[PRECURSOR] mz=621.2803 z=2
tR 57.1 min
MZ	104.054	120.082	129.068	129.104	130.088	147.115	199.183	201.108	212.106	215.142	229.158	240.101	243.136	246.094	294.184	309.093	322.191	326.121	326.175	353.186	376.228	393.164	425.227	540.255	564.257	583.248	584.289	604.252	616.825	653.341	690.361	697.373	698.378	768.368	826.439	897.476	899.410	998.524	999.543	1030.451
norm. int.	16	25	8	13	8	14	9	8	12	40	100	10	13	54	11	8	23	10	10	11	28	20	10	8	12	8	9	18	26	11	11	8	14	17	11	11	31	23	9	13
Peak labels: y1 +K 147.115, y2 +F 294.184, y3 +M 425.227, y4 +S[Formyl] 540.255, y5 +L 653.341, y6 +D 768.368, y7 +M 899.410, y8 +M 1030.451, y9(2+) +P 564.257, b2 +NP 212.106, y1-H2O 129.104, y1-NH3 130.088, b3-NH3 326.121, imm M 104.054, imm F 120.082
Match: NPMMDLS[Formyl]MFK
Reliability: strong, 90%
PTMs: formylation on S7
Calculated mass: 1240.5290 Da
Matched intensity: 30%
Backbone bonds with an ion: 9 of 9
Source protein: MFS transporter (C122C_1174, A0A9Q3SYR8)
Organism: Leuconostoc gasicomitatum

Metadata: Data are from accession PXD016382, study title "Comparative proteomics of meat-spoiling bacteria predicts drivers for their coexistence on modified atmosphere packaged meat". Sample details: material: bacterial cells; medium: meat simulation medium; time: exponential growth phase. Digest: trypsin. The spectra come from Q Exactive HF-X, and fragmentation was by HCD.